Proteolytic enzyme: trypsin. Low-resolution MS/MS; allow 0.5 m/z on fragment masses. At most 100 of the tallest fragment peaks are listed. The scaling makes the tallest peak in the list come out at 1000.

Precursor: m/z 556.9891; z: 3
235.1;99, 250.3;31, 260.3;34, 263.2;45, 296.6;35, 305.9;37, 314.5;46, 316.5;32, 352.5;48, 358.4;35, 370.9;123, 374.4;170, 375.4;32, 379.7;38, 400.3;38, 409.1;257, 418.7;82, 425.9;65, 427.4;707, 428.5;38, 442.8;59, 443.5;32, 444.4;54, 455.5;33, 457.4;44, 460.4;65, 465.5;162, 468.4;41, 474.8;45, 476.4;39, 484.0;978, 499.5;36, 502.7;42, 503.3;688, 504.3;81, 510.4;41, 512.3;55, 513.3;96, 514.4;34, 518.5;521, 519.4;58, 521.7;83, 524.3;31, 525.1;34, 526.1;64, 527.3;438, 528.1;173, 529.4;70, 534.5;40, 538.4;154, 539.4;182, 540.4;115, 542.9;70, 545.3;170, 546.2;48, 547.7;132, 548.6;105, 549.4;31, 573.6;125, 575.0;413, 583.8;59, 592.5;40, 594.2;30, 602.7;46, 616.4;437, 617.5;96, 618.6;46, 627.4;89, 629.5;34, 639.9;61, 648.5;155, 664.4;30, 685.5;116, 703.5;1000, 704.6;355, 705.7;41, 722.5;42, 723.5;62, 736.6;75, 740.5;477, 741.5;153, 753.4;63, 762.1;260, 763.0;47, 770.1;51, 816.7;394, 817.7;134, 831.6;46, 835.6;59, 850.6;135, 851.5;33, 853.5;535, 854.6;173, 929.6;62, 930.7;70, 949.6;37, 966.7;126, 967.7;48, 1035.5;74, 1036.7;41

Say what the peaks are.
y2+ at 260.3 | y3+ at 374.4 | y4+ at 503.3 | y5+ at 616.4 | y6+ at 703.5 | y7+ at 816.7 | y7++ at 409.1 | y8+ at 929.6 | y8++ at 465.5 | b5+ at 627.4 | b6+ at 740.5 | b6++ at 370.9 | b7+ at 853.5 | b7++ at 427.4 | b8+ at 966.7 | b8++ at 484.0 | b9++ at 527.3 | b11++ at 648.5 | y6-H2O+ at 685.5 | b6-H2O+ at 722.5 | b7-H2O+ at 835.6 | b9-H2O++ at 518.5 | b10-H2O++ at 575.0 | b13++ or y13-H2O++ at 762.1 | y3+ isotope at 375.4 | y4+ isotope at 504.3 | y5+ isotope at 617.5 | y6+ isotope at 704.6 | b6+ isotope at 741.5 | y7+ isotope at 817.7 | b7+ isotope at 854.6 | b8+ isotope at 967.7

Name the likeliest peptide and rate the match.
QQQELLLISLENIK
Posterior probability: 99%

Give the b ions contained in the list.
b5, b6, b7, b8, b9 and b11.

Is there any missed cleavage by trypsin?
None were missed.